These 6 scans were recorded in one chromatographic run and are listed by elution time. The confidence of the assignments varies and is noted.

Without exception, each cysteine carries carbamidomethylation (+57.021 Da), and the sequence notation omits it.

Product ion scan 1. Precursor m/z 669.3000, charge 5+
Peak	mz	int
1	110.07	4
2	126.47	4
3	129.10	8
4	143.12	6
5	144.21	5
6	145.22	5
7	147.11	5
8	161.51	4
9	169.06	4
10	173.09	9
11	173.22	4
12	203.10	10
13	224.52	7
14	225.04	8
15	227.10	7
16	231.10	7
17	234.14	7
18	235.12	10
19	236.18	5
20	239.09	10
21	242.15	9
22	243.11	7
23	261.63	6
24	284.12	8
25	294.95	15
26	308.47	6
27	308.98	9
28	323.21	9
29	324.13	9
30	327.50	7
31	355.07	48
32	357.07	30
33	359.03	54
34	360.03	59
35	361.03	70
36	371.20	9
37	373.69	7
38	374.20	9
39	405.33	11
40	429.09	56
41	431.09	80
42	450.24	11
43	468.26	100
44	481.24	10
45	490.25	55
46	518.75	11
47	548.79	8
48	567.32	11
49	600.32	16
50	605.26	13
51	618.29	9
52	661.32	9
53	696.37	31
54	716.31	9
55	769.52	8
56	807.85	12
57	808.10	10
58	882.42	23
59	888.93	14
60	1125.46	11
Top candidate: AHLTCEAGQGIPEGTCHAAQ[Deamidated]ESGPGEEVPHSK
Confidence in the match: 50%
Other possibilities: AHLTCEAGQ[Deamidated]GIPEGTCHAAQESGPGEEVPHSK (prob. 30%); AHLTCEAGQGIPEGTCHAAQESGPGEEVPHSK isolated at M+1 (prob. 10%)
From protein: KN motif and ankyrin repeat domain-containing protein 4 (KANK4, Q5T7N3)
Fragment ions for the leading candidate: 147.11 [y1+] | 234.14 [y2+] | 371.20 [y3+] | 468.26 [y4+] | 567.32 [y5+] | 696.37 [y6+] | 882.42 [y8+] | 490.25 [y9++] | 518.75 [y10++] | 618.29 [b12++] | 129.10 [y1-H2O+] | 450.24 [y4-H2O+] | 481.24 [y9-H2O++] | 243.11 [internal GQG] | 284.12 [internal PEG] | 110.07 [immonium H]

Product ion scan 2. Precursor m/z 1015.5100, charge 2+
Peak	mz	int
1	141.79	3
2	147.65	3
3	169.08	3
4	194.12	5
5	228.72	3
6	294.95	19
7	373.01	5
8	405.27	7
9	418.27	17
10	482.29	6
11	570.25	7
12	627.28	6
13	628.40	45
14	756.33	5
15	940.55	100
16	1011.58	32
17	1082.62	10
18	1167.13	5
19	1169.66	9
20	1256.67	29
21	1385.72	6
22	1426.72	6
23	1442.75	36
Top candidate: SSDQGLGESSAAPSQPITAVK
Confidence in the match: 90%
Modified residues: none; Precursor error: +4.5 ppm; Cleavages seen: 9 of 20; From protein: YLP motif-containing protein 1 (YLPM1, P49750)
Fragment ions: 418.27 [y4+] | 628.40 [y6+] | 940.55 [y9+] | 1011.58 [y10+] | 1082.62 [y11+] | 1169.66 [y12+] | 1256.67 [y13+] | 1385.72 [y14+] | 1442.75 [y15+] | 570.25 [b6-H2O+] | 627.28 [b7-H2O+] | 482.29 [internal PITAV]

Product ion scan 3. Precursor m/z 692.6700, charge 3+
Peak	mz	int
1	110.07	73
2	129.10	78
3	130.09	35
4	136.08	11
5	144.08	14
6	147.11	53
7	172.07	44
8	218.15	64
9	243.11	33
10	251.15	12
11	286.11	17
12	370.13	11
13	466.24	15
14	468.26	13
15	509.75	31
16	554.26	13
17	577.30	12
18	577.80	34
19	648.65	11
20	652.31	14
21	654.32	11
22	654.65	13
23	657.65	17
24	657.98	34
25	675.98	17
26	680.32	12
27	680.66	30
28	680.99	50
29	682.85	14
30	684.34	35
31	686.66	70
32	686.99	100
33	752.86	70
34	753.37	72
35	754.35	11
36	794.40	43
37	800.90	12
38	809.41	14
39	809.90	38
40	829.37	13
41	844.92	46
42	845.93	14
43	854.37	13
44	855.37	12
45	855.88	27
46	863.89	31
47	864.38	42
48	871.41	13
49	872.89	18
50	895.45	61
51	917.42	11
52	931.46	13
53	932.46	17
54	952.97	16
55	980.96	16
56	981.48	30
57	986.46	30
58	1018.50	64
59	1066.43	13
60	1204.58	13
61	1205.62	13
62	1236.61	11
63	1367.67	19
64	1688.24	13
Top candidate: NGNTALHYSVSHSN[Deamidated]FSIVK
Confidence in the match: 90%
Modified residues: deamidation on N14; Precursor error: -9.2 ppm; Cleavages seen: 7 of 18; From protein: KN motif and ankyrin repeat domain-containing protein 4 (KANK4, Q5T7N3)
Fragment ions: 147.11 [y1+] | 1205.62 [y11+] | 753.37 [y13++] | 809.90 [y14++] | 952.97 [y17++] | 981.48 [y18++] | 172.07 [b2+] | 286.11 [b3+] | 871.41 [b8+] | 129.10 [y1-H2O+] | 130.09 [y1-NH3+] | 800.90 [y14-H2O++] | 370.13 [b4-NH3+] | 554.26 [b6-NH3+] | 854.37 [b8-NH3+] | 144.08 [a2+] | 686.66 [precursor-H2O+++] | 686.99 [precursor-NH3+++] | 110.07 [immonium H] | 136.08 [immonium Y]

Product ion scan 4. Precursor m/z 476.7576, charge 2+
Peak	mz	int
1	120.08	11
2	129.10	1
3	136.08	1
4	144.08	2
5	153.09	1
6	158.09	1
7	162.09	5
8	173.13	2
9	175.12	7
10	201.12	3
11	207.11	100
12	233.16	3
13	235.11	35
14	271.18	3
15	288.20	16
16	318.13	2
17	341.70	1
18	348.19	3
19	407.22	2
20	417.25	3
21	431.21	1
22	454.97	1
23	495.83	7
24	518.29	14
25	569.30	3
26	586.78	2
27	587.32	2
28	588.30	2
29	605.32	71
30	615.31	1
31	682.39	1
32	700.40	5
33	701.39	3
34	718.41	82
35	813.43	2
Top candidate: SFLSTELR
Confidence in the match: 99%
Modified residues: none; Precursor error: -2.0 ppm; Cleavages seen: 6 of 7; From protein: KN motif and ankyrin repeat domain-containing protein 4 (KANK4, Q5T7N3)
Fragment ions: 175.12 [y1+] | 288.20 [y2+] | 417.25 [y3+] | 518.29 [y4+] | 605.32 [y5+] | 718.41 [y6+] | 235.11 [b2+] | 348.19 [b3+] | 158.09 [y1-NH3+] | 271.18 [y2-NH3+] | 587.32 [y5-H2O+] | 588.30 [y5-NH3+] | 700.40 [y6-H2O+] | 207.11 [a2+] | 173.13 [internal LS-CO] | 201.12 [internal LS] | 318.13 [internal STE] | 431.21 [internal LSTE] | 120.08 [immonium F]

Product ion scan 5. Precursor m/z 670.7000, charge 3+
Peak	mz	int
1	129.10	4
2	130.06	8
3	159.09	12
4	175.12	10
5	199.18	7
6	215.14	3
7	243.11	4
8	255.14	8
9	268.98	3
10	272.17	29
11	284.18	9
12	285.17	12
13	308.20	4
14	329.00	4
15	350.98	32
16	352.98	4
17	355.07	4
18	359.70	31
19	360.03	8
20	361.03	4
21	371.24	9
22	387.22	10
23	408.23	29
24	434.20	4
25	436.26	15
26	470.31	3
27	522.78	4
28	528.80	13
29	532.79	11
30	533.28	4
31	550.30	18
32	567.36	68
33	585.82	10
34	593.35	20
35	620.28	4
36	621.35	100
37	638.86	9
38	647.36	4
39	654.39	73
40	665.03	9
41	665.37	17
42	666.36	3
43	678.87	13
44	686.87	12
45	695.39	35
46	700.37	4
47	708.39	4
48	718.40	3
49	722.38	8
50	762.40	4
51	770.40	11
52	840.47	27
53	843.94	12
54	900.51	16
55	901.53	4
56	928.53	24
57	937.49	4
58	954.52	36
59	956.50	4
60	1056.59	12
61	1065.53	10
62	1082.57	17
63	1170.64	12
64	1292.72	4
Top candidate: GARPPAAPPLQNWSPVVPR
Confidence in the match: 90%
Modified residues: none; Precursor error: -8.8 ppm; Cleavages seen: 13 of 18; From protein: KN motif and ankyrin repeat domain-containing protein 4 (KANK4, Q5T7N3)
Fragment ions: 175.12 [y1+] | 272.17 [y2+] | 371.24 [y3+] | 470.31 [y4+] | 567.36 [y5+] | 284.18 [y5++] | 654.39 [y6+] | 840.47 [y7+] | 954.52 [y8+] | 1082.57 [y9+] | 1292.72 [y11+] | 695.39 [y12++] | 285.17 [b3+] | 621.35 [b7+] | 718.40 [b8+] | 359.70 [b8++] | 408.23 [b9++] | 928.53 [b10+] | 1056.59 [b11+] | 528.80 [b11++] | 1170.64 [b12+] | 585.82 [b12++] | 678.87 [b13++] | 722.38 [b14++] | 255.14 [y2-NH3+] | 937.49 [y8-NH3+] | 532.79 [y9-H2O++] | 686.87 [y12-NH3++] | 533.28 [b6-NH3+] | 762.40 [b15-NH3++] | 593.35 [a7+] | 665.03 [precursor-NH3+++] | 243.11 [internal QN] | 308.20 [internal PPL] | 436.26 [internal PPLQ] | 159.09 [immonium W] | 665.37 [precursor-NH3+++ 13C]

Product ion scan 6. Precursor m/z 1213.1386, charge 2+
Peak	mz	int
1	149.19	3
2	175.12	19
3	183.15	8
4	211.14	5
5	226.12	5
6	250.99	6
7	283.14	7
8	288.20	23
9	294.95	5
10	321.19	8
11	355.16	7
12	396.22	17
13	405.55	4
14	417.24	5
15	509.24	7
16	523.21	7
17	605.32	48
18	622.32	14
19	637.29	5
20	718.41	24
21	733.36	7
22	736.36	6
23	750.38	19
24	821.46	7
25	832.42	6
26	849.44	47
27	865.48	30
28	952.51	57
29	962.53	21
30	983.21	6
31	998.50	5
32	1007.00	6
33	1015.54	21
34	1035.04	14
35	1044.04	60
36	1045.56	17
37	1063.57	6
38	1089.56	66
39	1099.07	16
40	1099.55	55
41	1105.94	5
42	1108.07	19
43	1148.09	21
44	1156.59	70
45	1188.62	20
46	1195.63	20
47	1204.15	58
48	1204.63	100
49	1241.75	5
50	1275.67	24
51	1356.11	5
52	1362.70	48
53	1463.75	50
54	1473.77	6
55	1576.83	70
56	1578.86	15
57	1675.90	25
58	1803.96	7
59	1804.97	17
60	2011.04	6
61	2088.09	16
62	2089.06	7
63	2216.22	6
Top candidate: LPQGPEQVLTSSVHSFLSTELR
Confidence in the match: 99%
Modified residues: none; Precursor error: -0.9 ppm; Cleavages seen: 19 of 21; From protein: KN motif and ankyrin repeat domain-containing protein 4 (KANK4, Q5T7N3)
Fragment ions: 175.12 [y1+] | 288.20 [y2+] | 417.24 [y3+] | 605.32 [y5+] | 718.41 [y6+] | 865.48 [y7+] | 952.51 [y8+] | 1089.56 [y9+] | 1188.62 [y10+] | 1275.67 [y11+] | 1362.70 [y12+] | 1463.75 [y13+] | 1576.83 [y14+] | 1675.90 [y15+] | 1803.96 [y16+] | 1015.54 [y18++] | 1044.04 [y19++] | 1108.07 [y20++] | 1156.59 [y21++] | 211.14 [b2+] | 396.22 [b4+] | 622.32 [b6+] | 750.38 [b7+] | 849.44 [b8+] | 962.53 [b9+] | 1063.57 [b10+] | 1473.77 [b14+] | 1007.00 [y18-NH3++] | 1035.04 [y19-H2O++] | 1099.07 [y20-H2O++] | 1099.55 [y20-NH3++] | 1148.09 [y21-NH3++] | 321.19 [b3-H2O+] | 733.36 [b7-NH3+] | 832.42 [b8-NH3+] | 1045.56 [b10-H2O+] | 183.15 [a2+] | 1204.15 [precursor-H2O++] | 1204.63 [precursor-NH3++] | 226.12 [internal PQ] | 283.14 [internal PQG] | 355.16 [internal PEQ] | 637.29 [internal PQGPEQ]

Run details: This sample is of Homo sapiens origin. Which fragmentation method? HCD.